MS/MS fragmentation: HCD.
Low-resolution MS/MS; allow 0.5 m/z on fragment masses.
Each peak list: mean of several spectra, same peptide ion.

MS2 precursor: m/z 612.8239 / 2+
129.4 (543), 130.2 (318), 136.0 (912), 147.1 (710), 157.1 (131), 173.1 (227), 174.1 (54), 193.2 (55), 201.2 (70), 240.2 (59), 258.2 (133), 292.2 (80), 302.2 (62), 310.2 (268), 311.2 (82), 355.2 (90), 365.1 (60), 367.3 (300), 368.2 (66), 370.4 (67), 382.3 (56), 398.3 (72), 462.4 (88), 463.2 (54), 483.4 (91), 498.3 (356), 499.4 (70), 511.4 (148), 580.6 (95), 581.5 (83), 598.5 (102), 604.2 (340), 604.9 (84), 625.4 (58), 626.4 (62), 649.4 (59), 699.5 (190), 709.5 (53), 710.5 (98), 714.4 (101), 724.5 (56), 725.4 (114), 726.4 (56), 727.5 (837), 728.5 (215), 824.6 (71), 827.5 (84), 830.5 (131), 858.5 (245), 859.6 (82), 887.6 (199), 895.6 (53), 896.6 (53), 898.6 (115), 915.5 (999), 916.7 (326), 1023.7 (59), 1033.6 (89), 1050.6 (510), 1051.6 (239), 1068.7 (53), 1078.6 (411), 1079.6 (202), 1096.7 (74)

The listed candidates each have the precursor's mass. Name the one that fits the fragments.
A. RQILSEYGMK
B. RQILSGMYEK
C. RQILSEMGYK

Result: C, RQILSEMGYK. The counts of b and y ions that match are 10 for A, 8 for B and 14 for C.

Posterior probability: 0.99
Explained peaks: b8+ (915.5); imm Y (136.0); b6+ (727.5); y1+ (147.1); b9+ (1078.6); y4+ (498.3); precursor-H2O++ (604.2); b8+ iso1 (916.7); y1-NH3+ (130.2); y3+ (367.3); y2+ (310.2); b7+ (858.5); b6+ iso1 (728.5); b9+ iso1 (1079.6); a8+ (887.6); a6+ (699.5); b4+ (511.4); a7+ (830.5); b5+ (598.5); y6+ (714.4); b6-NH3+ (710.5); a4+ (483.4); y7+ (827.5); b7+ iso1 (859.6); y2-H2O+ (292.2); b3+ (398.3); y4+ iso1 (499.4); a3+ (370.4); y3+ iso1 (368.2); y9+ (1068.7); b6-H2O+ (709.5)